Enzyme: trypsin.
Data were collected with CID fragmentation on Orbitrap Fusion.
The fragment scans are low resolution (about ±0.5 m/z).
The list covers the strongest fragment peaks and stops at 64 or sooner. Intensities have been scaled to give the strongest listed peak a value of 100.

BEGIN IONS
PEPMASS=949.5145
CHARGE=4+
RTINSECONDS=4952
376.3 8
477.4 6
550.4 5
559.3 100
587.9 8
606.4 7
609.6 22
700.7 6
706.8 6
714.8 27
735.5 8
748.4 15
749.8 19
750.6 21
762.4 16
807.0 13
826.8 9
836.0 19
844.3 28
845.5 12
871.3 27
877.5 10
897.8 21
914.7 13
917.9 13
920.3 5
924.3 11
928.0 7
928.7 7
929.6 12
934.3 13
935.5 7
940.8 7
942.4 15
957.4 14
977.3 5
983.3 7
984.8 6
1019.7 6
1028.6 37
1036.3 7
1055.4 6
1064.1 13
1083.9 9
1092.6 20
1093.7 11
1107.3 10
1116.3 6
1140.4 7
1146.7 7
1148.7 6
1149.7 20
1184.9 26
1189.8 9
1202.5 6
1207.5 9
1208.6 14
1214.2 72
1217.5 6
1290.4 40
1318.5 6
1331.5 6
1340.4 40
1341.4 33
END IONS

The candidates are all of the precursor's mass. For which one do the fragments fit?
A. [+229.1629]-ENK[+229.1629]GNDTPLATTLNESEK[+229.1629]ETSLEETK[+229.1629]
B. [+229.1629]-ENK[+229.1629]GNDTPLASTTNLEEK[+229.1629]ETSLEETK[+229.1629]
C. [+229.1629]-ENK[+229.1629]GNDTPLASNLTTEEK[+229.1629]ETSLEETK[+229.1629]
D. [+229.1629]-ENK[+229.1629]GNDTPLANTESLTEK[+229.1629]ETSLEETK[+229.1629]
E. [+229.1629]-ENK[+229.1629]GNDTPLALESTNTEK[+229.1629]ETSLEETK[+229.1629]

E
Matching b and y ions: 26 for A, 26 for B, 25 for C, 27 for D and 29 for E.

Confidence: confident
Peak assignments: 376.3: y1 | 477.4: y2 | 559.3: b6^2+ | 606.4: y3 | 609.6: b7^2+ | 735.5: y4 | 749.8: b10^2+ | 871.3: b12^2+ | 914.7: b13^2+ | 934.3: y12^2+ | 984.8: y13^2+ | 1092.6: y15^2+ | 1107.3: b24^3+ | 1184.9: y17^2+ | 1217.5: b7 | 1340.4: y20^2+